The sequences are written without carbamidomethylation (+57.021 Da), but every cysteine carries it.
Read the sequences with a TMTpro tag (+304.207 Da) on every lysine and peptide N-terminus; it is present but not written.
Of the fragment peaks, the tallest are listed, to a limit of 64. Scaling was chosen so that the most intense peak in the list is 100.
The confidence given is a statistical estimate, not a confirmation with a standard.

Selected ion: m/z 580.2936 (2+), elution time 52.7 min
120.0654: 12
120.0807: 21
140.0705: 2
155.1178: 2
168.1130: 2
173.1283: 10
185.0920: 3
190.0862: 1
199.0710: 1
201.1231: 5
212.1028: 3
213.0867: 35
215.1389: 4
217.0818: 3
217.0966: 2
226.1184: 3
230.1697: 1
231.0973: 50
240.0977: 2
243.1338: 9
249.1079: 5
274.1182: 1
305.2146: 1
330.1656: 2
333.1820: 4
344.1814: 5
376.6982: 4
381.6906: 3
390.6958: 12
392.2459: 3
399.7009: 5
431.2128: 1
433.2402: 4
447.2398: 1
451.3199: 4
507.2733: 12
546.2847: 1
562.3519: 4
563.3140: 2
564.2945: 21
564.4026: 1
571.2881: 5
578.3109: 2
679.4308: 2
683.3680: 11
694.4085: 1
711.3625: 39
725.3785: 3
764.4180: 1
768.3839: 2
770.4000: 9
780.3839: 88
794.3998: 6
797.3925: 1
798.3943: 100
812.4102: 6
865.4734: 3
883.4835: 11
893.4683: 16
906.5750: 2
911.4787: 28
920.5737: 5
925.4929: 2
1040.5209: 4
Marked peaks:
- y1, 120.0654
- imm(F), 120.0807
- internal-SI-CO, 173.1283
- internal-SI, 201.1231
- internal-IE-CO, 215.1389
- y2-H2O, 231.0973
- internal-IE, 243.1338
- y2, 249.1079
- whole tag, 305.2146
- internal-SIE, 330.1656
- y3-H2O, 344.1814
- b1, 392.2459
- y4-H2O, 431.2128
- b2, 507.2733
- b3-H2O, 546.2847
- b3, 564.2945
- parent-H2O^2, 571.2881
- a4, 683.3680
- b4, 711.3625
- a5, 770.4000
- b5-H2O, 780.3839
- b5, 798.3943
- a6, 883.4835
- b6-H2O, 893.4683
- b6, 911.4787
- b7, 1040.5209
First choice: SDGFSIET, probability 99%
PTMs: only the fixed ones; Calculated monoisotopic mass: 1158.5729 Da; Source protein: Calpain-2 catalytic subunit (Capn2, O08529); Location: 569-576; Species: Mus musculus; Neutral mass: 1158.573 Da; Peptide ends: one end was not made by the enzyme

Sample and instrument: The material is from Mus musculus. Experimental condition: extract: streptavidin-enriched biotinylated proteins; fraction: fraction 2. Enzymatic digestion was performed using trypsin. The peptide ions were fragmented by HCD.